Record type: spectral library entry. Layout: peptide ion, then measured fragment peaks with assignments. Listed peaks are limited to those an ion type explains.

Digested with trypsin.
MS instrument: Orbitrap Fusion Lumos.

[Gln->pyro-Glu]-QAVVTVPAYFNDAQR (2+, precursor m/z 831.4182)
• 141.102 <14> "int. PA-CO"
• 169.096 <24> "int. PA"
• 173.128 <25> "int. VT-CO"
• 175.118 <57> "y1"
• 183.112 <75> "int. VT-H2O"
• 201.123 <33> "int. VT"
• 254.150 <27> "a3"
• 282.145 <62> "b3"
• 332.161 <15> "int. PAY"
• 353.218 <53> "a4"
• 374.214 <86> "y3"
• 381.214 <44> "b4"
• 464.250 <309> "b5-H2O"
• 482.260 <53> "b5"
• 541.255 <28> "y9 2+"
• 563.317 <23> "b6-H2O"
• 750.351 <59> "y6"
• 913.414 <53> "y7"
• 984.459 <53> "y8"
• 1063.488 <16> "y9-H2O"
• 1064.484 <46> "y9-NH3"
• 1081.506 <999> "y9"
• 1180.567 <43> "y10"
• 1281.628 <65> "y11"
Confidence: 99%

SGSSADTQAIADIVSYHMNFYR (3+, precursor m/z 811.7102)
• 157.133 <68> "int. AI-CO"
• 159.076 <30> "int. SA"
• 175.119 <46> "y1"
• 185.128 <117> "int. AI"
• 200.103 <48> "int. QA"
• 214.082 <99> "b3-H2O"
• 217.081 <28> "int. DT"
• 232.092 <63> "b3"
• 274.103 <37> "int. SAD"
• 300.155 <138> "y4 2+"
• 301.115 <53> "b4-H2O"
• 301.151 <69> "int. TQA"
• 327.131 <95> "int. DTQ-H2O"
• 345.140 <66> "int. DTQ"
• 371.192 <77> "int. AIAD"
• 372.151 <36> "b5-H2O"
• 416.177 <123> "int. ADTQ"
• 582.276 <35> "y4-NH3"
• 599.296 <102> "y4"
• 608.783 <50> "y9 2+"
• 730.332 <210> "y5"
• 805.321 <37> "b9"
• 850.376 <85> "y6-NH3"
• 867.396 <442> "y6"
• 1030.457 <272> "y7"
• 1100.468 <47> "y8-NH3"
• 1117.486 <999> "y8"
• 1200.541 <34> "b13-NH3"
• 1216.555 <619> "y9"
• 1329.643 <416> "y10"
• 1427.626 <39> "y11-NH3"
• 1444.675 <177> "y11"
• 1515.707 <847> "y12"
• 1628.802 <114> "y13"
• 1699.823 <76> "y14"
Confidence: 99%

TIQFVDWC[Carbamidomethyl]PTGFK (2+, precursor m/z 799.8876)
• 147.113 <85> "y1"
• 159.091 <126> "Imm-W"
• 171.113 <57> "int. PT-CO"
• 187.144 <755> "a2"
• 197.128 <110> "b2-H2O"
• 199.108 <39> "int. PT"
• 215.139 <192> "b2"
• 242.149 <53> "int. IQ"
• 248.140 <134> "int. QF-CO"
• 256.130 <40> "int. PTG"
• 274.119 <44> "int. DW-CO"
• 276.134 <91> "int. QF"
• 294.182 <63> "y2"
• 302.113 <57> "int. DW"
• 325.188 <70> "b3-H2O"
• 333.193 <329> "y3-H2O"
• 343.198 <236> "b3"
• 347.117 <30> "int. WC[Carbamidomethyl]"
• 351.203 <176> "y3"
• 359.138 <30> "int. C[Carbamidomethyl]PT"
• 362.173 <44> "int. FVD"
• 375.203 <150> "int. QFV"
• 403.198 <55> "int. PTGF"
• 452.250 <87> "y4"
• 462.144 <48> "int. DWC[Carbamidomethyl]"
• 490.265 <53> "b4"
• 531.294 <100> "y5-H2O"
• 549.306 <999> "y5"
• 691.326 <48> "y6-H2O"
• 692.312 <73> "y6-NH3"
• 709.334 <346> "y6"
• 895.413 <319> "y7"
• 1010.441 <458> "y8"
• 1109.510 <317> "y9"
• 1256.589 <203> "y10"
• 1366.625 <92> "y11-H2O"
• 1367.620 <99> "y11-NH3"
Confidence: 99%